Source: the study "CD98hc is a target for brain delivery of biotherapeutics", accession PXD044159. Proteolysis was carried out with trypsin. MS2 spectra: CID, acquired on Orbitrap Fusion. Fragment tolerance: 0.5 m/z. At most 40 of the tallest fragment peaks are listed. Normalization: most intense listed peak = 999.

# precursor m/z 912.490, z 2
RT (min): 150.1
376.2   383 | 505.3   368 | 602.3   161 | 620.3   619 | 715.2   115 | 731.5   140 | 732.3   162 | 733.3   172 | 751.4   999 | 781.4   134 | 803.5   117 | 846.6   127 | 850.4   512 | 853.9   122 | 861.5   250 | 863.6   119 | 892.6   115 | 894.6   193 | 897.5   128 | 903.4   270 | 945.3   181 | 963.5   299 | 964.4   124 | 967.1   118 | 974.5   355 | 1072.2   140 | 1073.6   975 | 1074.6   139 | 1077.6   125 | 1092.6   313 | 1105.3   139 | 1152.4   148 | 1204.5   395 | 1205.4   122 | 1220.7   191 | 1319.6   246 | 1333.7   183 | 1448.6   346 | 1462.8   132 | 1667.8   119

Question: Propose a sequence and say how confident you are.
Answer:
  VYVELQELVMDEK[+229.1629] (confident)

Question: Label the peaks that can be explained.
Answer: 376.2 y1+, 505.3 y2+, 602.3 y3-H2O+, 620.3 y3+, 715.2 b6-NH3+, 732.3 b6+, 733.3 y4-H2O+, 751.4 y4+, 781.4 y11++, 850.4 y5+, 853.9 y12-H2O++, 861.5 b7+, 903.4 precursor-H2O++, 963.5 y6+, 964.4 y6+ M+1, 974.5 b8+, 1073.6 b9+, 1074.6 b9+ M+1, 1092.6 y7+, 1204.5 b10+, 1205.4 b10+ M+1, 1220.7 y8+, 1319.6 b11+, 1333.7 y9+, 1448.6 b12+, 1462.8 y10+

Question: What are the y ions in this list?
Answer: y1, y2, y3, y4, y5, y6, y7, y8, y9, y10 and y11.

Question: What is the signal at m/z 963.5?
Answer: The annotation at m/z 963.5 is y6+, which stands for the last 6 residues (LVMDEK), charge 1+.

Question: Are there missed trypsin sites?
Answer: Missed cleavages: none.